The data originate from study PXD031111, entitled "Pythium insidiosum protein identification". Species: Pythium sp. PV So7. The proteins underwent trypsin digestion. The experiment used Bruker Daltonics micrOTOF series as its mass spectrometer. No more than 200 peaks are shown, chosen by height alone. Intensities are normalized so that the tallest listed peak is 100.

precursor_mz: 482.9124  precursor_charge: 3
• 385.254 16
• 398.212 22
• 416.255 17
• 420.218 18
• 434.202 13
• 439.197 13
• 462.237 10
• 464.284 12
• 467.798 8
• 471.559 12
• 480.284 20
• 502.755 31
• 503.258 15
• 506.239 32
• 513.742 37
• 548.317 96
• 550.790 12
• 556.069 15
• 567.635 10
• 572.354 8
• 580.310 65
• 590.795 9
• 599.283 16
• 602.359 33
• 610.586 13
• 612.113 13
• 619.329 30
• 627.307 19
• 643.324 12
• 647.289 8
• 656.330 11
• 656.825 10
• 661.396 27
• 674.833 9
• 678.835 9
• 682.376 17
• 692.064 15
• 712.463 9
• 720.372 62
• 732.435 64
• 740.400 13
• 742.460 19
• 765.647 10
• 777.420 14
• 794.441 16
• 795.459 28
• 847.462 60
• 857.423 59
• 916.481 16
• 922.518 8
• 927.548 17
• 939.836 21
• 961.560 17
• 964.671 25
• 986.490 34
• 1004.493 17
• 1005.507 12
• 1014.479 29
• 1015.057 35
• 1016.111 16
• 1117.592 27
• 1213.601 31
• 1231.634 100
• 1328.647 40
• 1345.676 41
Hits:
1. TNNIFHTLAEMR (99%)
PTMs: none
Precursor error: +4.7 ppm
Intensity explained: 36%
Backbone bonds with an ion: 8 of 11
Measured neutral mass: 1445.715 Da
Residues the ladder does not order: A9-R12
Marked peaks: 420.218 y7-H2O 2+ | 462.237 b8-H2O 2+ | 502.755 y8 2+ | 503.258 y8 2+ iso1 | 506.239 y4 | 550.790 y9-NH3 2+ | 619.329 y5 | 720.372 y6 | 857.423 y7 | 986.490 y8-H2O | 1004.493 y8 | 1117.592 y9 | 1213.601 y10-H2O | 1231.634 y10 | 1328.647 y11-NH3 | 1345.676 y11